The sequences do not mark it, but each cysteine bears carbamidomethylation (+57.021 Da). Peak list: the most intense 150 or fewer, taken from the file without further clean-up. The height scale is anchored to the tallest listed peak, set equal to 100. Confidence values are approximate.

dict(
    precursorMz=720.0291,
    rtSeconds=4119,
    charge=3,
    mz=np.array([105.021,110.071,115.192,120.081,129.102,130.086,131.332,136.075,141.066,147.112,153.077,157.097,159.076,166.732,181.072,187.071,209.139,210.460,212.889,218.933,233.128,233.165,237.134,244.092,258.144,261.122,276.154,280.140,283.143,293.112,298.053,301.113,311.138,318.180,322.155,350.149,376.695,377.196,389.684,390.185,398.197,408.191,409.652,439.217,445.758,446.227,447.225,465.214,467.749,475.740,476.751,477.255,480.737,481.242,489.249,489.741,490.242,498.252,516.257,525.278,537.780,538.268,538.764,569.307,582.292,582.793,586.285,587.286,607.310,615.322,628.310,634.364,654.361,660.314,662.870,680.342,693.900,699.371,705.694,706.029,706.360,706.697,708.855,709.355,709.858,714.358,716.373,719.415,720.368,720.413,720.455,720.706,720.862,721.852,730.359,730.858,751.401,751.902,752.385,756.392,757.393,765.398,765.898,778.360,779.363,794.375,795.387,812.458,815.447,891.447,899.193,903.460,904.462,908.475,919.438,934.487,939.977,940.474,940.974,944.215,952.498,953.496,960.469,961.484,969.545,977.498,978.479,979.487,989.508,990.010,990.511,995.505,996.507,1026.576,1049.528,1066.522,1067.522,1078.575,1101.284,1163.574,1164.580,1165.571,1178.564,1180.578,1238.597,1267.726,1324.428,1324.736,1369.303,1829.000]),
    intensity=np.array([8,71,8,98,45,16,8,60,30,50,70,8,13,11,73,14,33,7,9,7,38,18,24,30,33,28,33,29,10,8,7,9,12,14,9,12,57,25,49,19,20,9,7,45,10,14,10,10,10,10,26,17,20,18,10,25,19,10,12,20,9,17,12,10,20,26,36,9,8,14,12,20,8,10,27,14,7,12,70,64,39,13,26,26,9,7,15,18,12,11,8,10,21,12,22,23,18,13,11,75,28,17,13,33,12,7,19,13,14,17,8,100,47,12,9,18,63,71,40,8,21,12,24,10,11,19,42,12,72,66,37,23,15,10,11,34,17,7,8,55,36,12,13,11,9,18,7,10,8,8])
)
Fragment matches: imm(H) (110.071) | imm(F) (120.081) | y1-H2O+ (129.102) | y1-NH3+ (130.086) | imm(Y) (136.075) | y1+ (147.112) | a1+ (153.077) | b1+ (181.072) | PY-CO internal (233.128) | y2-H2O+ (258.144) | PY internal (261.122) | y2+ (276.154) | b2+ (280.140) | YF-CO internal (283.143) | YE internal (293.112) | YF internal (311.138) | FGL internal (318.180) | b6-NH3++ (389.684) | b6-NH3++ M+1 (390.185) | b6++ (398.197) | PYF internal (408.191) | y3+ (439.217) | b7-NH3++ (446.227) | PYFG internal (465.214) | YFGL internal (481.242) | b8-H2O++ (489.249) | b8-NH3++ (489.741) | b8-NH3++ M+1 (490.242) | b8++ (498.252) | FRPD internal (516.257) | b9-H2O++ (537.780) | b9-NH3++ (538.268) | y9++ (582.292) | y9++ M+1 (582.793) | y4+ (586.285) | y4+ M+1 (587.286) | b10++ (628.310) | y5+ (699.371) | precursor-NH3+++ (714.358) | b12-NH3++ (721.852) | b12++ (730.359) | y12-H2O++ (730.858) | y6+ (756.392) | y6+ M+1 (757.393) | b6-NH3+ (778.360) | b6-NH3+ M+1 (779.363) | b6+ (795.387) | b7-NH3+ (891.447) | y7+ (903.460) | y7+ M+1 (904.462) | b7+ (908.475) | y15++ (939.977) | y15++ M+1 (940.474) | y15++ M+2 (940.974) | b8-H2O+ (977.498) | b8-NH3+ (978.479) | b8-NH3+ M+1 (979.487) | y16++ (989.508) | y16++ M+1 (990.010) | y16++ M+2 (990.511) | b8+ (995.505) | b8+ M+1 (996.507) | y8+ (1066.522) | y8+ M+1 (1067.522) | y9+ (1163.574) | y9+ M+1 (1164.580) | b10-NH3+ (1238.597)
Candidate: (carb)-HVFRPDISPYFGLFYEK
Certainty: very high
Could also be: none in contention
Modified residues: carbamylation on the N-terminus; Calculated monoisotopic mass: 2157.0684 Da; Error: -1.3 ppm; Explained intensity: 62%; Protein's organism: Homo sapiens; Measured neutral mass: 2157.065 Da

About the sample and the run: Biological source: Homo sapiens. The sample: clinical group: histologically normal; time: adult; material: lung; extract: SDS-PAGE gel protein fractionation; method: gel fractionation, LTQ Orbitrap Velos; fraction: 22. Fragmentation mode: HCD.